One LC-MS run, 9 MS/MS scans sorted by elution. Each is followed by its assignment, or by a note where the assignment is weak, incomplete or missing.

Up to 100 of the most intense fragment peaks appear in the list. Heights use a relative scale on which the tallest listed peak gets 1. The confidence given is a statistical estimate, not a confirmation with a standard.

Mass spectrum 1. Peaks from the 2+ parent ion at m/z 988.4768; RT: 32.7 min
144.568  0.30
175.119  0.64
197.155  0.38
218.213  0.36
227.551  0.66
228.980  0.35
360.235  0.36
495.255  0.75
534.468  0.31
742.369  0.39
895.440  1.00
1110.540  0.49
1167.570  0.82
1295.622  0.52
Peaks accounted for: y1 (175.119); y3 (360.235); P(ox)GPAGV internal (495.255); y19 2+ (895.440); y11 (1110.540); y12 (1167.570); y13 (1295.622)
Match: GEP(ox)GPAGVQGPP(ox)GPAGEEGKR (30%)

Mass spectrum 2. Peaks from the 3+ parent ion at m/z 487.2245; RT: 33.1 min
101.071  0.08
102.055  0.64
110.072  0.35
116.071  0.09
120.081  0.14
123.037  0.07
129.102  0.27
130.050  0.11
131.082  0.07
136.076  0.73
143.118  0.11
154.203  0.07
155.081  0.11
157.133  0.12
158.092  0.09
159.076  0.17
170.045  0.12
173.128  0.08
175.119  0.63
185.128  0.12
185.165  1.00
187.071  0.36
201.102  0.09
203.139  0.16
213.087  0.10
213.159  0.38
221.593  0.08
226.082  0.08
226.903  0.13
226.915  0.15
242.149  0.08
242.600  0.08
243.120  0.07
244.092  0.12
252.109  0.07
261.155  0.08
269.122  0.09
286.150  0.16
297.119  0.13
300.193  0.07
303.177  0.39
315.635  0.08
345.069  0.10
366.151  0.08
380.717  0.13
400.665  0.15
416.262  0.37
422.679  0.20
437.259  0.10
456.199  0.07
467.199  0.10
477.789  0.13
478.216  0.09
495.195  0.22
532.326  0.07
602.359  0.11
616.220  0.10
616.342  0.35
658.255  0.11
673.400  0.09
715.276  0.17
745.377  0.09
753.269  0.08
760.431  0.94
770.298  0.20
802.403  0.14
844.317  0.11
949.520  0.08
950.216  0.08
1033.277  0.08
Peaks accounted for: imm. Q (101.071); imm. E (102.055); imm. H (110.072); imm. Y (136.076); y1-NH3 (158.092); y1 (175.119); GGE-H2O internal (226.082); GGE internal (244.092); b3 (252.109); y2-NH3 (286.150); y2 (303.177); b5 (366.151); y3 (416.262); a6 (467.199); b6 (495.195); y5 (616.342); b7 (658.255); b8 (715.276); y6 (745.377); y7 (802.403); b9 (844.317)
Match: GGHGGEYGEEALQR (99%)

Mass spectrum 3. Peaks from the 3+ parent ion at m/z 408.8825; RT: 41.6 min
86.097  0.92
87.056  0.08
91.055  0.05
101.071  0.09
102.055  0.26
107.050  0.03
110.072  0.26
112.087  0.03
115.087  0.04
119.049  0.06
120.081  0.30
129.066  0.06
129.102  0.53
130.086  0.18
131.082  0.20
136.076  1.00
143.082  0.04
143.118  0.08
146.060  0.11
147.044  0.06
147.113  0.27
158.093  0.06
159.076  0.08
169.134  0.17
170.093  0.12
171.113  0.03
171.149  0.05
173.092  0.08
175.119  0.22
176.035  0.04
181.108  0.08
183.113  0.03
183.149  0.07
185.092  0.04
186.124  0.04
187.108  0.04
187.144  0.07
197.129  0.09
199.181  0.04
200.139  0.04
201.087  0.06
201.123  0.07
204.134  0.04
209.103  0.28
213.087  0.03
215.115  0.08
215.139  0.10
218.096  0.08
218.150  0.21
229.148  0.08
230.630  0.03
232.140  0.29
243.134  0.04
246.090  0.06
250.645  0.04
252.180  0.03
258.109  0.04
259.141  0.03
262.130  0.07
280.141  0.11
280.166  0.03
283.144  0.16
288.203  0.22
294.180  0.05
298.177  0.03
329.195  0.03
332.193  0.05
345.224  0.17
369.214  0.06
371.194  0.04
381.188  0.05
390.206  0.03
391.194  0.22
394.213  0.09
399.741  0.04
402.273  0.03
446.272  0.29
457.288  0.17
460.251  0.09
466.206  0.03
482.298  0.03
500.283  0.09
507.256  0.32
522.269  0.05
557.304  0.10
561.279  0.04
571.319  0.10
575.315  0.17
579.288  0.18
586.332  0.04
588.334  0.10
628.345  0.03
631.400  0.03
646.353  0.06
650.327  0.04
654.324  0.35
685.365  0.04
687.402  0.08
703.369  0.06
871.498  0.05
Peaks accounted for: imm. L/I (86.097); imm. E (102.055); imm. H (110.072); imm. R-NH3 (112.087); y1-NH3 (158.093); y1 (175.119); a2 (181.108); b2 (209.103); y2-NH3 (215.115); y2 (232.140); GAE internal (258.109); b3-H2O (262.130); b3 (280.141); y3 (345.224); AEIG internal (371.194); y4 (446.272); b5 (522.269); y5-H2O (557.304); b6-H2O (561.279); y5 (575.315); b6 (579.288); y6-H2O (628.345); y6 (646.353); b7 (650.327); y7-H2O (685.365); y7 (703.369)
Match: HAAEIGAETIGR (99%)

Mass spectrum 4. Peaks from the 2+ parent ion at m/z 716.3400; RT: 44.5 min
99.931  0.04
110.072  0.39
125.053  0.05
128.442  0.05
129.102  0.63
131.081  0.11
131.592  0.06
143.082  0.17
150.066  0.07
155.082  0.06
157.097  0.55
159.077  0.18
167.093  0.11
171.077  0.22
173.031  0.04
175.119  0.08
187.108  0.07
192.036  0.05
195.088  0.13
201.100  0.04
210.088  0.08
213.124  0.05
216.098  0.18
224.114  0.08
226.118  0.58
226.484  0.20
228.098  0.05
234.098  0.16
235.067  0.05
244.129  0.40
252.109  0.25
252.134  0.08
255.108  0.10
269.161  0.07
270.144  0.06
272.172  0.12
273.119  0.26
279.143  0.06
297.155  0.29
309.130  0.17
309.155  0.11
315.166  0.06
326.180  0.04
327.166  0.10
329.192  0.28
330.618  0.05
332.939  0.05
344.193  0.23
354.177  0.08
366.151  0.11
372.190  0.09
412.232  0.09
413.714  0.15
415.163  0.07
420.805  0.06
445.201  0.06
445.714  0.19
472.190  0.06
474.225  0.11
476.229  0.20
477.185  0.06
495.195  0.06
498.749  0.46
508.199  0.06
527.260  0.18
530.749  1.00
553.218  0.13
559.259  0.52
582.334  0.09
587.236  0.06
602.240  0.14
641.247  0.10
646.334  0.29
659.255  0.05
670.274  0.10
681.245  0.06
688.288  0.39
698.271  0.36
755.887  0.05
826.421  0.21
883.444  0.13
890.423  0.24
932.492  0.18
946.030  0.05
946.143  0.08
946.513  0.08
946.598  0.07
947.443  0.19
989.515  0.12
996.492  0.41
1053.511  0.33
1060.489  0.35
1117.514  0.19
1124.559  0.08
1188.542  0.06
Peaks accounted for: a2 (129.102); SA-CO internal (131.081); GP(ox)-CO internal (143.082); GP internal (155.082); b2 (157.097); SA internal (159.077); GP(ox) internal (171.077); y1 (175.119); VS internal (187.108); SAG internal (216.098); b3-H2O (226.118); GP(ox)G internal (228.098); b3 (244.129); y2 (272.172); b4-H2O (297.155); b4 (315.166); y3 (329.192); a5 (344.193); b5-H2O (354.177); b5 (372.190); y4-CH4SO (412.232); y8-CH4SO 2+ (413.714); P(ox)GPM(ox) internal (415.163); y8 2+ (445.714); y9 2+ (474.225); y4 (476.229); y10-CH4SO 2+ (498.749); y11-CH4SO 2+ (527.260); y10 2+ (530.749); y11 2+ (559.259); y6-CH4SO (582.334); y6 (646.334); y8-CH4SO (826.421); y9-CH4SO (883.444); y8 (890.423); y9 (947.443); y10-CH4SO (996.492); y11-CH4SO (1053.511); y10 (1060.489); y11 (1117.514); y12-CH4SO (1124.559); y12 (1188.542)
Match: GVSAGP(ox)GPM(ox)GLM(ox)GPR (55%) or GVSAGP(ox)GP(ox)MGLM(ox)GPR (20%)
Same sequence; the site is what is uncertain.

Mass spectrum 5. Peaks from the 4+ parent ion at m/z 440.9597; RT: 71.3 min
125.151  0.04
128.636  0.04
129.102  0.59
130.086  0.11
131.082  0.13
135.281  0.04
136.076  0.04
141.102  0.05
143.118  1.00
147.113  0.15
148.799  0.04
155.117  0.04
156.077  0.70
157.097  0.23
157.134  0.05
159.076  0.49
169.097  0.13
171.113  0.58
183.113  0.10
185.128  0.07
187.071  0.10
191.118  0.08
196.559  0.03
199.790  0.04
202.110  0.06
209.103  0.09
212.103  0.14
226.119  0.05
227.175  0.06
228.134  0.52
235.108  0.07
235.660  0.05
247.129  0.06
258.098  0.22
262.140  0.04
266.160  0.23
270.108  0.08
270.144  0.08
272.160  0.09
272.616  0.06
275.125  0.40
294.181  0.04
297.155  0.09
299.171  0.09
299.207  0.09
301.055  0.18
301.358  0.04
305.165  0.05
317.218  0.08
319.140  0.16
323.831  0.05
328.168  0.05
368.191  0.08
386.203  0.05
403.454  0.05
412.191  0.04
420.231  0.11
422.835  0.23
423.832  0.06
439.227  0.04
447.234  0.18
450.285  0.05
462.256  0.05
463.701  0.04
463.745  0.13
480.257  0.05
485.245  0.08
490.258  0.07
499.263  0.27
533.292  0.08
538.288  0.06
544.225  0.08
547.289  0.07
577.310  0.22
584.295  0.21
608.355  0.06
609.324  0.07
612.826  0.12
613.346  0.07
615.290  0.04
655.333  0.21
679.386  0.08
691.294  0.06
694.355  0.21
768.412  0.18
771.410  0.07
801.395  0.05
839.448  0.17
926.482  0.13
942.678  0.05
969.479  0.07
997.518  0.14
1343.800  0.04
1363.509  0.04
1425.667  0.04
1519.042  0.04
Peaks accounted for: y1-H2O (129.102); y1-NH3 (130.086); y1 (147.113); a2 (247.129); y2 (262.140); b5 2+ (272.616); b2 (275.125); y9 3+ (323.831); y4 (462.256); y9 2+ (485.245); y5 (533.292); b5 (544.225); b6 (691.294); y7 (801.395); y9 (969.479)
Match: HHPGDFTPAMHASLDK (90%)

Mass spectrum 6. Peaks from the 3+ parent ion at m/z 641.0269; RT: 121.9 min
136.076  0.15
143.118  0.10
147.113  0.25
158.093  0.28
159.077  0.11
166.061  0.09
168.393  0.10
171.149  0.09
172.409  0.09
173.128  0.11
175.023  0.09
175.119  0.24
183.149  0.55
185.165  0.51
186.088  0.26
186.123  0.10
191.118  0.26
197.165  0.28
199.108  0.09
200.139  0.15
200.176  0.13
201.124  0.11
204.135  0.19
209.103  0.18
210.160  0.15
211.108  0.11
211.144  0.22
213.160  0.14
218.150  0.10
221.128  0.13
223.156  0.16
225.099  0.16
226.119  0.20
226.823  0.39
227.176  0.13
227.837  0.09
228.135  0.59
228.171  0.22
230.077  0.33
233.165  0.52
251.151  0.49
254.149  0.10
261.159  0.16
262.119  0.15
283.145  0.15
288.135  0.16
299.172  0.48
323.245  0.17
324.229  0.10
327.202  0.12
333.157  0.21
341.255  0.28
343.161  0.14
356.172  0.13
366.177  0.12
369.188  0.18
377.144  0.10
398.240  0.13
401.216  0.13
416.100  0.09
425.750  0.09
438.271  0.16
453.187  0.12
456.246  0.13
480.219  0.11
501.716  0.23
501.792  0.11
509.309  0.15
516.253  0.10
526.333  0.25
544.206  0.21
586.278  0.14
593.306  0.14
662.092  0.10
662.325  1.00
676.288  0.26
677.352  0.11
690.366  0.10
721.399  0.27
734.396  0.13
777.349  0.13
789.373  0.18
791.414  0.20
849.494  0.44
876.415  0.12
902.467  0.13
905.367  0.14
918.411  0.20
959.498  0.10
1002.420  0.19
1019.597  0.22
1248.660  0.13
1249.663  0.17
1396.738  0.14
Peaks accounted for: y1 (147.113); a2 (200.176); b2-H2O (210.160); b2-NH3 (211.144); b2 (228.171); b3-H2O (323.245); b3-NH3 (324.229); b3 (341.255); b4-NH3 (438.271); y9-NH3 2+ (501.792); b5-NH3 (509.309); b5 (526.333); y6 (721.399); y7 (849.494); b8 (902.467); b9 (959.498); y9 (1019.597); y11 (1248.660); y11 isotope (1249.663)
Match: KVINAFNDGLKHLD(-h2o)NLK (80%)

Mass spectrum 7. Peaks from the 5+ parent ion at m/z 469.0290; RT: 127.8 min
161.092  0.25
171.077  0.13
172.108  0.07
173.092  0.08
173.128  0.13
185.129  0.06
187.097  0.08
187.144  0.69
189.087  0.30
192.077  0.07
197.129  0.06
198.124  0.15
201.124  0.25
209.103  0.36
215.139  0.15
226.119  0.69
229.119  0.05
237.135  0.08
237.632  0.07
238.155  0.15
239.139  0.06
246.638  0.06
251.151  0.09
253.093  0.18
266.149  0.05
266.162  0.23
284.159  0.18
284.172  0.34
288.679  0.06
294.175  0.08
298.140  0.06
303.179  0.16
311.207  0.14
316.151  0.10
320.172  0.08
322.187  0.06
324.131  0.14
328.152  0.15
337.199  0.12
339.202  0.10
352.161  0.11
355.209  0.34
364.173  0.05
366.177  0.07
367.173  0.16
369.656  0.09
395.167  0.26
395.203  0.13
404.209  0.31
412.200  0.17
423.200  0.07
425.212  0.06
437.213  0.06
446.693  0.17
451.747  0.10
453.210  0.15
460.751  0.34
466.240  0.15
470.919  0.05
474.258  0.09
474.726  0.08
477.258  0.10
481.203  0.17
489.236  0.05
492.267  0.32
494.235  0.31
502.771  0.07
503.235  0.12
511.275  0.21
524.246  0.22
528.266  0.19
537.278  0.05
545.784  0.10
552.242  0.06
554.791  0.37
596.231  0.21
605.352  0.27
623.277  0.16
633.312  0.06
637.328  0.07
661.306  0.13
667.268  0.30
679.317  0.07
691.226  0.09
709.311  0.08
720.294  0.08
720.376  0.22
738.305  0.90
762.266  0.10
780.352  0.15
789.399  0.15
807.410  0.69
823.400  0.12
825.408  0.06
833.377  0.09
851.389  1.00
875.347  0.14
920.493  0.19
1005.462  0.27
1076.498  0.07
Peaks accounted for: a3 (316.151); y7 2+ (453.210); b4 (481.203); a5 (524.246); b5 (552.242); b6 (667.268); b7 (780.352); a8 (823.400); b8-H2O (833.377); b8 (851.389)
Match: DDLHADLANGKWPGQC(cam)PC(cam)RK selected as M+3 (35%)

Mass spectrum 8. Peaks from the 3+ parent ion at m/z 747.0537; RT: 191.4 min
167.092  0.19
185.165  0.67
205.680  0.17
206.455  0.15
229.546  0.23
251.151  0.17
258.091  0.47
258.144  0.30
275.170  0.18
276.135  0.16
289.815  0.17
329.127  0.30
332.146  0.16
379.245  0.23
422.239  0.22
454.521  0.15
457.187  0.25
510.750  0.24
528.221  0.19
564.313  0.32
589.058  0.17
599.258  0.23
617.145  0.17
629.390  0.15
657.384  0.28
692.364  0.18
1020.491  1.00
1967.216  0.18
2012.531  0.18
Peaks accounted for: a2 (185.165); HL internal (251.151); PC(cam) internal (258.091); y2-NH3 (258.144); y2 (275.170); FQ internal (276.135); PC(cam)A internal (329.127); GHH internal (332.146); y3 (422.239); PC(cam)AQ internal (457.187); y9 2+ (510.750); PC(cam)AQA internal (528.221); y5 (564.313); PC(cam)AQAA internal (599.258); a6 (629.390); b6 (657.384); y6 (692.364); y9 (1020.491)
Match: VLGHHLGKEFTPC(cam)AQAAFQK (90%)

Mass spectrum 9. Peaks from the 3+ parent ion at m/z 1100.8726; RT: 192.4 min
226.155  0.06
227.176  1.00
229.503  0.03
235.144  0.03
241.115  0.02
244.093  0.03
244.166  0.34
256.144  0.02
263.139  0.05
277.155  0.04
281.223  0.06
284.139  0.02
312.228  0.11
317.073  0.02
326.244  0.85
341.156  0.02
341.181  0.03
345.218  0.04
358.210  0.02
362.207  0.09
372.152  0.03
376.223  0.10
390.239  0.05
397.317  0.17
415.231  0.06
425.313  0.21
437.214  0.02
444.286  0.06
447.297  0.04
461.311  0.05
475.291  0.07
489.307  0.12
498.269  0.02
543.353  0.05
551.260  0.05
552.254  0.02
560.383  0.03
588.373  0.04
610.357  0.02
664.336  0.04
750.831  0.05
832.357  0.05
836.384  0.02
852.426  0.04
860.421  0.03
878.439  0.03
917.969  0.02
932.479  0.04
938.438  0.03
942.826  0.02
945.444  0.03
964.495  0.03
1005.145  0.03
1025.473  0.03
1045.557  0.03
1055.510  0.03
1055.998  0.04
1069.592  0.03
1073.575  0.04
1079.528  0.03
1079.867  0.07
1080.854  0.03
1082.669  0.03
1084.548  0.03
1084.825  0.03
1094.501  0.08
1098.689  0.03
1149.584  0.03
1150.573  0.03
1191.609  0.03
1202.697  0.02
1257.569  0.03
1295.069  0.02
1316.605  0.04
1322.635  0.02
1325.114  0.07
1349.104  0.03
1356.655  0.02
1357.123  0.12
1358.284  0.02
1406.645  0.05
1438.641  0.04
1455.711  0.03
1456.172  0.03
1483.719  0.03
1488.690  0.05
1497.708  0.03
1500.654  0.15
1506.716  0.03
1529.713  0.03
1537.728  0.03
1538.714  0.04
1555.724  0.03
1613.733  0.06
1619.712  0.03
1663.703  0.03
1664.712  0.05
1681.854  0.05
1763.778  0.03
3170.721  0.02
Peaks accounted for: y2-H2O (226.155); b2 (227.176); VY-CO internal (235.144); y2 (244.166); PW-CO internal (256.144); VY internal (263.139); PW internal (284.139); LVV internal (312.228); b3 (326.244); y3-NH3 (341.181); y3 (358.210); VVY internal (362.207); a4 (397.317); y4 (415.231); b4 (425.313); LVVY internal (475.291); y5-CH4SO (498.269); a5 (560.383); b5 (588.373); b17 2+ (1055.510); y12 (1191.609); y24 2+ (1357.123); y25 2+ (1438.641); y27 2+ (1537.728); y16 (1619.712); b13 (1681.854)
Match: LLVVYPWTQRYFDSFGDLSSASAIM(ox)GNPK with a sodium ion in place of a proton (+21.982 Da) (unlocalised) (40%)

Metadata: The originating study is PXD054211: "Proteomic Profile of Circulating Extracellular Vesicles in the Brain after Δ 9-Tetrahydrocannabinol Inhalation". The sample was sourced from Rattus norvegicus. Sample details: strain: Wistar; material: cerebrospinal fluid extracellular vesicles; extract: size-exclusion EV isolation, RIPA lysis, tryptic digest. Enzyme used for proteolysis: trypsin. For these measurements the instrument was Q Exactive HF-X.